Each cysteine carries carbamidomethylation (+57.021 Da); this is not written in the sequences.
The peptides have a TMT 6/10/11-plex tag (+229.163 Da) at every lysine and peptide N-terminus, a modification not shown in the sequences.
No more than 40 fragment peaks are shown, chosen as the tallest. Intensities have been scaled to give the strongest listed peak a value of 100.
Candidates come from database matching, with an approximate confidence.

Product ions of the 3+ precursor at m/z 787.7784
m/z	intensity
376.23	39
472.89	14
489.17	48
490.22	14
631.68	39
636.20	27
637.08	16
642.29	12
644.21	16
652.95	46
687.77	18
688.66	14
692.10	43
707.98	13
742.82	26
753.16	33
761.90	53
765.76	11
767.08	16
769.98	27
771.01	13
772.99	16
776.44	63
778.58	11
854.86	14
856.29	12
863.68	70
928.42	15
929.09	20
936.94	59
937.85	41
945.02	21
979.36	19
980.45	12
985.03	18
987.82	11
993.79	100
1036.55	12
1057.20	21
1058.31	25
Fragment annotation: y1+ = 376.23 | y2+ = 489.17 | y3+ = 636.20 | y6+ = 979.36 | y9++ = 652.95 | b9++ = 642.29 | b10++ = 692.10 | b11++ = 742.82 | b13++ = 863.68 | b14++ = 936.94 | b15++ = 993.79 | y2+ isotope = 490.22 | y6+ isotope = 980.45
Proposed sequence: W[Trp->Kynurenin]LPLEANPEVTNQFLK - outside chance
Measured neutral mass: 2360.313 Da

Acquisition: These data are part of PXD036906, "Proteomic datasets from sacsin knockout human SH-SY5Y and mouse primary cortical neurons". Origin (species): Mus musculus. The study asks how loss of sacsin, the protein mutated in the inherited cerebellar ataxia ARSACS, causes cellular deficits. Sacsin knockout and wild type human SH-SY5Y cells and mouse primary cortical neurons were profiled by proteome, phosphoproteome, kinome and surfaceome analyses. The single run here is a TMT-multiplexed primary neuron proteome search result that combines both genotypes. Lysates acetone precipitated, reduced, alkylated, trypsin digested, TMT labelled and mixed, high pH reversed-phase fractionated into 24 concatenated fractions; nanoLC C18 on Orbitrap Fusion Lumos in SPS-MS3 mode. Digestion enzyme: trypsin. Method used for fragmentation: CID. Fragment m/z values are accurate only to about 0.5.